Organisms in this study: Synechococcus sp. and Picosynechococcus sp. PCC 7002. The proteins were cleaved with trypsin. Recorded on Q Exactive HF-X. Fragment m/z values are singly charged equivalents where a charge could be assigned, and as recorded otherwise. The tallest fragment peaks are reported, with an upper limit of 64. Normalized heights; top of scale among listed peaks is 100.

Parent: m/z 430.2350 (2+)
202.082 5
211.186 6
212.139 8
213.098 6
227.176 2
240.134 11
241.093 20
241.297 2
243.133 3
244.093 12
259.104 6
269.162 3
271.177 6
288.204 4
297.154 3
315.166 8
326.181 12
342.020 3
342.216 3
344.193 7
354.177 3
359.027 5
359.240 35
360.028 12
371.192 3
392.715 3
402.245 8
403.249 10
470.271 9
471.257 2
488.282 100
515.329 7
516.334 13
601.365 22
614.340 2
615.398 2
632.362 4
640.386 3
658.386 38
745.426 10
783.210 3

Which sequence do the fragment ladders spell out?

Converting the precursor at m/z 430.2350 (2+) to neutral mass gives 858.455 Da.

For the y series, read from the C-terminus and start from water plus a proton (19.018):
y2 288.204: +269.186 = a gap that could be L/I + R
y3 359.240: +71.036 = A
y4 488.282: +129.042 = E
y5 601.365: +113.083 = L/I
y6 658.386: +57.021 = G
y7 745.426: +87.040 = S
From the final y ion to the full peptide (MH+): 114.04 = perhaps N, or G + G

The b ladder begins at 1.007 (a proton) and is read from the N-terminus:
b 202.082: +201.075 = a gap that could be N + S
b 259.104: +57.022 = G

These steps get as far as (114.04 Da)SGLEA(269.186 Da), leaving the gaps open. Leu and Ile weigh the same, so both are written L.

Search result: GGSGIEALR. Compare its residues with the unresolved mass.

114.04 Da is GG, whose residues add up to 114.043.
269.186 Da is LR, whose residues add up to 269.185.
Whole peptide: calculated 858.456 Da, measured 858.455.

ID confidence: 0.99
Ions assigned:
b3 202.08
b4-H2O 241.09
int(IE) 243.13
b4 259.10
y2-NH3 271.18
y2 288.20
int(GSGI) 315.17
y3-NH3 342.22
b5-H2O 354.18
y3 359.24
int(GIEA) 371.19
y8-H2O++ 392.72
y4-H2O 470.27
y4-NH3 471.26
y4 488.28
y5 601.37
y6 658.39
y7 745.43